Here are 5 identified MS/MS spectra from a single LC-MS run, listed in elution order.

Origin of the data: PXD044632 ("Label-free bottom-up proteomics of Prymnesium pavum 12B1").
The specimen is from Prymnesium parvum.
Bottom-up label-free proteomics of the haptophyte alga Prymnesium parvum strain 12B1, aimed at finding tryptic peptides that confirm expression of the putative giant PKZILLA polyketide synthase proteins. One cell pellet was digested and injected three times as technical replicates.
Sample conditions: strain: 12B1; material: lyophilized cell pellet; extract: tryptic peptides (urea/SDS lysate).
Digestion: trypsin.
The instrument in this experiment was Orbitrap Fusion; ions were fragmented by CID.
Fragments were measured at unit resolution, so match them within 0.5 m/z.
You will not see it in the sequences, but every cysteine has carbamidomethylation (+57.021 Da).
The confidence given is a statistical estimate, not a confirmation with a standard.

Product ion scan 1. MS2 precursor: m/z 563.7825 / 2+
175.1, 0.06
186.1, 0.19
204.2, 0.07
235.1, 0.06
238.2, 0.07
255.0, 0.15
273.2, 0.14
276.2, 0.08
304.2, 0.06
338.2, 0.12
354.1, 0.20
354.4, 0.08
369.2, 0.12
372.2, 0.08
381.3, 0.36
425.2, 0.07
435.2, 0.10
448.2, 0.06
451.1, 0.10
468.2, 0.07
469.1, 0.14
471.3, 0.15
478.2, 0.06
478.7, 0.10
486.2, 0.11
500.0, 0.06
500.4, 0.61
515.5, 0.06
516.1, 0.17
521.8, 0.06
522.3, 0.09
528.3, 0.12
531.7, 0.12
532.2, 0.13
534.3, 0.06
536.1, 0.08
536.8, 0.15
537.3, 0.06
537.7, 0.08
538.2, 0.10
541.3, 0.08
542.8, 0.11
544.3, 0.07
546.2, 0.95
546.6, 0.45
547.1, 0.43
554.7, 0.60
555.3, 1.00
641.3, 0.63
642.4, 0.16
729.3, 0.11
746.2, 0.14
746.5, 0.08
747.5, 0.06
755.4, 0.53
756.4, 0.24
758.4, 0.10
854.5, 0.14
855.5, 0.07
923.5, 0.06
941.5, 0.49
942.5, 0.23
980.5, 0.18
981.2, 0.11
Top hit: GQSVNPYPHK
Probability: 0.99
Annotation:
175.1, 0.06 none
186.1, 0.19 b2
204.2, 0.07 none
235.1, 0.06 none
238.2, 0.07 none
255.0, 0.15 b3-18
273.2, 0.14 b3
276.2, 0.08 none
304.2, 0.06 none
338.2, 0.12 none
354.1, 0.20 b4-18
354.4, 0.08 none
369.2, 0.12 none
372.2, 0.08 b4
381.3, 0.36 y3
425.2, 0.07 none
435.2, 0.10 none
448.2, 0.06 none
451.1, 0.10 none
468.2, 0.07 b5-18
469.1, 0.14 b5-17
471.3, 0.15 y8^2
478.2, 0.06 none
478.7, 0.10 none
486.2, 0.11 b5
500.0, 0.06 none
500.4, 0.61 none
515.5, 0.06 none
516.1, 0.17 none
521.8, 0.06 none
522.3, 0.09 none
528.3, 0.12 none
531.7, 0.12 none
532.2, 0.13 none
534.3, 0.06 none
536.1, 0.08 none
536.8, 0.15 none
537.3, 0.06 none
537.7, 0.08 none
538.2, 0.10 none
541.3, 0.08 none
542.8, 0.11 none
544.3, 0.07 y4
546.2, 0.95 none
546.6, 0.45 none
547.1, 0.43 none
554.7, 0.60 none
555.3, 1.00 parent-18^2
641.3, 0.63 y5
642.4, 0.16 y5 13C
729.3, 0.11 b7-17
746.2, 0.14 none
746.5, 0.08 b7
747.5, 0.06 none
755.4, 0.53 y6
756.4, 0.24 y6 13C
758.4, 0.10 none
854.5, 0.14 y7
855.5, 0.07 y7 13C
923.5, 0.06 y8-18
941.5, 0.49 y8
942.5, 0.23 y8 13C
980.5, 0.18 b9
981.2, 0.11 none

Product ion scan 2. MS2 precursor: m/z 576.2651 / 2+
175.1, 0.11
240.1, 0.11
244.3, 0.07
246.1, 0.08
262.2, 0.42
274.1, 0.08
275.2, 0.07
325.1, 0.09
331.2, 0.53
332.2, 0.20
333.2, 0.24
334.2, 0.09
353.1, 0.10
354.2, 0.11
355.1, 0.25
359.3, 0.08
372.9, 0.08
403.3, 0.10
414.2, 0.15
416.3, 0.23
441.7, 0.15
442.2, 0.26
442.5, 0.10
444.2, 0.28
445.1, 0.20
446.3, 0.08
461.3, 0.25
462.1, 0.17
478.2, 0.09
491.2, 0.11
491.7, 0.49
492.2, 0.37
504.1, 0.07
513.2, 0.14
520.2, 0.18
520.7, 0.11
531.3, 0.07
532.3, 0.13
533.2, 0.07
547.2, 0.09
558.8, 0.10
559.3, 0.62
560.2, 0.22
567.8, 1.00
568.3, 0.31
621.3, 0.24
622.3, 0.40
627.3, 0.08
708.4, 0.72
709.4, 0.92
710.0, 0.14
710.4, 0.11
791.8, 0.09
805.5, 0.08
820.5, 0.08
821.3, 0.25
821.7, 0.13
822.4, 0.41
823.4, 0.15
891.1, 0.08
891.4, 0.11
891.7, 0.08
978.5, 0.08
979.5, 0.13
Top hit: LGCLSCQASR
Probability: 0.99
Annotation:
175.1, 0.11 y1
240.1, 0.11 none
244.3, 0.07 y2-18
246.1, 0.08 none
262.2, 0.42 y2
274.1, 0.08 none
275.2, 0.07 none
325.1, 0.09 none
331.2, 0.53 b3
332.2, 0.20 none
333.2, 0.24 y3
334.2, 0.09 none
353.1, 0.10 none
354.2, 0.11 none
355.1, 0.25 none
359.3, 0.08 none
372.9, 0.08 none
403.3, 0.10 none
414.2, 0.15 none
416.3, 0.23 a4
441.7, 0.15 none
442.2, 0.26 none
442.5, 0.10 none
444.2, 0.28 b4
445.1, 0.20 none
446.3, 0.08 none
461.3, 0.25 y4
462.1, 0.17 none
478.2, 0.09 none
491.2, 0.11 y8^2
491.7, 0.49 none
492.2, 0.37 none
504.1, 0.07 none
513.2, 0.14 b5-18
520.2, 0.18 none
520.7, 0.11 none
531.3, 0.07 b5
532.3, 0.13 none
533.2, 0.07 none
547.2, 0.09 none
558.8, 0.10 none
559.3, 0.62 none
560.2, 0.22 none
567.8, 1.00 none
568.3, 0.31 none
621.3, 0.24 y5
622.3, 0.40 none
627.3, 0.08 none
708.4, 0.72 y6
709.4, 0.92 none
710.0, 0.14 none
710.4, 0.11 none
791.8, 0.09 none
805.5, 0.08 none
820.5, 0.08 none
821.3, 0.25 y7
821.7, 0.13 none
822.4, 0.41 none
823.4, 0.15 none
891.1, 0.08 none
891.4, 0.11 none
891.7, 0.08 none
978.5, 0.08 none
979.5, 0.13 none

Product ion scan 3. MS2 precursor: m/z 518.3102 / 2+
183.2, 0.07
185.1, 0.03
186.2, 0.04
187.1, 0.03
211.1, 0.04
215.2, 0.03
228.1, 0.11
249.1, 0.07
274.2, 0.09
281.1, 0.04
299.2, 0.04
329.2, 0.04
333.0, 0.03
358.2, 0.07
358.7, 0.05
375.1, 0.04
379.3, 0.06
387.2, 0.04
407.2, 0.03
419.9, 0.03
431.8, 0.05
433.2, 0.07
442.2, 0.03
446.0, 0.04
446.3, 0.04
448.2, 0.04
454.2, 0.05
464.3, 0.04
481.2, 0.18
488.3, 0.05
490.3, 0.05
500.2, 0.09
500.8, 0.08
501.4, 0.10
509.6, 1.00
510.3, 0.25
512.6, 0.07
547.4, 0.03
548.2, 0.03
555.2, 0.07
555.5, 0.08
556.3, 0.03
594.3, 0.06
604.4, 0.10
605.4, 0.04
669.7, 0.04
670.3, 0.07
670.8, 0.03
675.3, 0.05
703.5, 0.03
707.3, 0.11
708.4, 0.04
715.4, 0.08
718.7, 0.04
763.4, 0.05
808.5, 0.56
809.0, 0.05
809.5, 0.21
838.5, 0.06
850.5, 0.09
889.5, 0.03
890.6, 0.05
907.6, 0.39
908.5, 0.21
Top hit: KVTLIYGNK
Probability: 0.99
Annotation:
183.2, 0.07 none
185.1, 0.03 none
186.2, 0.04 none
187.1, 0.03 none
211.1, 0.04 b2-17
215.2, 0.03 none
228.1, 0.11 b2
249.1, 0.07 none
274.2, 0.09 none
281.1, 0.04 none
299.2, 0.04 none
329.2, 0.04 b3
333.0, 0.03 none
358.2, 0.07 none
358.7, 0.05 none
375.1, 0.04 none
379.3, 0.06 none
387.2, 0.04 none
407.2, 0.03 none
419.9, 0.03 none
431.8, 0.05 none
433.2, 0.07 none
442.2, 0.03 none
446.0, 0.04 none
446.3, 0.04 none
448.2, 0.04 none
454.2, 0.05 none
464.3, 0.04 y4-17
481.2, 0.18 y4
488.3, 0.05 none
490.3, 0.05 none
500.2, 0.09 none
500.8, 0.08 none
501.4, 0.10 none
509.6, 1.00 parent-18^2
510.3, 0.25 none
512.6, 0.07 none
547.4, 0.03 none
548.2, 0.03 none
555.2, 0.07 none
555.5, 0.08 b5
556.3, 0.03 none
594.3, 0.06 y5
604.4, 0.10 none
605.4, 0.04 none
669.7, 0.04 none
670.3, 0.07 none
670.8, 0.03 none
675.3, 0.05 none
703.5, 0.03 none
707.3, 0.11 y6
708.4, 0.04 y6 13C
715.4, 0.08 none
718.7, 0.04 none
763.4, 0.05 none
808.5, 0.56 y7
809.0, 0.05 none
809.5, 0.21 none
838.5, 0.06 none
850.5, 0.09 none
889.5, 0.03 none
890.6, 0.05 y8-17
907.6, 0.39 y8
908.5, 0.21 y8 13C

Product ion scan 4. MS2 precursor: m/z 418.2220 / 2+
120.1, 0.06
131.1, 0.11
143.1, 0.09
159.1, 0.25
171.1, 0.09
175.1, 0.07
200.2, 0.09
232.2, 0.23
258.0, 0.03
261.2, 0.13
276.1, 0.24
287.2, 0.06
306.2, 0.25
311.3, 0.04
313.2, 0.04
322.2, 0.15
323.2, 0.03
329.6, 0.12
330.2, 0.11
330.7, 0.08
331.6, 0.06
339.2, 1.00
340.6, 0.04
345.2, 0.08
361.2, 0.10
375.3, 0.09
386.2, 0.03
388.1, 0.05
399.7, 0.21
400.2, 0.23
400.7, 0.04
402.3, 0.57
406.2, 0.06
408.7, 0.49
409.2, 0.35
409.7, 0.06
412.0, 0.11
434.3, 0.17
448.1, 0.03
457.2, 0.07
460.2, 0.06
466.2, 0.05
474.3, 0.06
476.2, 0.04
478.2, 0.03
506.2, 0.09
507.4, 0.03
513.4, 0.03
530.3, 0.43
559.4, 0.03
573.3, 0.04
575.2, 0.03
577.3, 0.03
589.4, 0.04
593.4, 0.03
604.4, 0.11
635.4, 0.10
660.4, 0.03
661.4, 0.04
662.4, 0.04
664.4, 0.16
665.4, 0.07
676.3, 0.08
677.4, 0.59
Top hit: SAFQGLGR
Probability: 0.99
Annotation:
120.1, 0.06 imm. F
131.1, 0.11 a2
143.1, 0.09 none
159.1, 0.25 b2
171.1, 0.09 none
175.1, 0.07 y1
200.2, 0.09 none
232.2, 0.23 y2
258.0, 0.03 none
261.2, 0.13 none
276.1, 0.24 none
287.2, 0.06 none
306.2, 0.25 b3
311.3, 0.04 none
313.2, 0.04 none
322.2, 0.15 none
323.2, 0.03 none
329.6, 0.12 none
330.2, 0.11 none
330.7, 0.08 none
331.6, 0.06 none
339.2, 1.00 y6^2
340.6, 0.04 none
345.2, 0.08 y3
361.2, 0.10 none
375.3, 0.09 none
386.2, 0.03 none
388.1, 0.05 none
399.7, 0.21 none
400.2, 0.23 none
400.7, 0.04 none
402.3, 0.57 y4
406.2, 0.06 a4
408.7, 0.49 parent-18^2
409.2, 0.35 none
409.7, 0.06 none
412.0, 0.11 none
434.3, 0.17 b4
448.1, 0.03 none
457.2, 0.07 none
460.2, 0.06 none
466.2, 0.05 none
474.3, 0.06 b5-17
476.2, 0.04 none
478.2, 0.03 none
506.2, 0.09 none
507.4, 0.03 none
513.4, 0.03 y5-17
530.3, 0.43 y5
559.4, 0.03 none
573.3, 0.04 none
575.2, 0.03 none
577.3, 0.03 none
589.4, 0.04 none
593.4, 0.03 none
604.4, 0.11 b6
635.4, 0.10 none
660.4, 0.03 y6-17
661.4, 0.04 b7
662.4, 0.04 none
664.4, 0.16 none
665.4, 0.07 none
676.3, 0.08 none
677.4, 0.59 y6

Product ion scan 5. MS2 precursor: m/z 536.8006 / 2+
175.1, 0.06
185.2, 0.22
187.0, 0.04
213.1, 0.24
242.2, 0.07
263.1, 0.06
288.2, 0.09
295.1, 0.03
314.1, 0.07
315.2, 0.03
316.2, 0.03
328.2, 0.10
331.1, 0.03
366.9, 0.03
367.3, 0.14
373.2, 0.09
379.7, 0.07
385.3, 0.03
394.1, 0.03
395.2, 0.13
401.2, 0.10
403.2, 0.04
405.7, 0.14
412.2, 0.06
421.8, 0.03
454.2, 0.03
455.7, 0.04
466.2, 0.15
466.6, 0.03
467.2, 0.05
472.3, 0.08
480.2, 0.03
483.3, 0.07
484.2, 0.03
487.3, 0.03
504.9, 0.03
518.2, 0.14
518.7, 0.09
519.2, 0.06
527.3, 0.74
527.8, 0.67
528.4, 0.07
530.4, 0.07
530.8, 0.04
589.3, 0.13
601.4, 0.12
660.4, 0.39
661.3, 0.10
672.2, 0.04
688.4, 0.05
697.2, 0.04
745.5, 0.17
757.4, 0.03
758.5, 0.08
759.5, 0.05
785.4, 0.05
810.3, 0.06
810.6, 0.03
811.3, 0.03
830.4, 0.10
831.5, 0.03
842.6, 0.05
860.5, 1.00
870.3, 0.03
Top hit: VLDGSEALLR
Probability: 0.99
Annotation:
175.1, 0.06 y1
185.2, 0.22 a2
187.0, 0.04 none
213.1, 0.24 b2
242.2, 0.07 none
263.1, 0.06 none
288.2, 0.09 y2
295.1, 0.03 none
314.1, 0.07 none
315.2, 0.03 none
316.2, 0.03 none
328.2, 0.10 b3
331.1, 0.03 none
366.9, 0.03 none
367.3, 0.14 b4-18
373.2, 0.09 y7^2
379.7, 0.07 none
385.3, 0.03 b4
394.1, 0.03 none
395.2, 0.13 none
401.2, 0.10 y3
403.2, 0.04 none
405.7, 0.14 none
412.2, 0.06 none
421.8, 0.03 none
454.2, 0.03 none
455.7, 0.04 none
466.2, 0.15 none
466.6, 0.03 none
467.2, 0.05 none
472.3, 0.08 y4
480.2, 0.03 none
483.3, 0.07 none
484.2, 0.03 none
487.3, 0.03 y9^2
504.9, 0.03 none
518.2, 0.14 none
518.7, 0.09 none
519.2, 0.06 none
527.3, 0.74 none
527.8, 0.67 parent-18^2
528.4, 0.07 none
530.4, 0.07 none
530.8, 0.04 none
589.3, 0.13 none
601.4, 0.12 y5
660.4, 0.39 none
661.3, 0.10 none
672.2, 0.04 none
688.4, 0.05 y6
697.2, 0.04 none
745.5, 0.17 y7
757.4, 0.03 a8
758.5, 0.08 none
759.5, 0.05 none
785.4, 0.05 b8
810.3, 0.06 none
810.6, 0.03 none
811.3, 0.03 none
830.4, 0.10 none
831.5, 0.03 none
842.6, 0.05 none
860.5, 1.00 y8
870.3, 0.03 none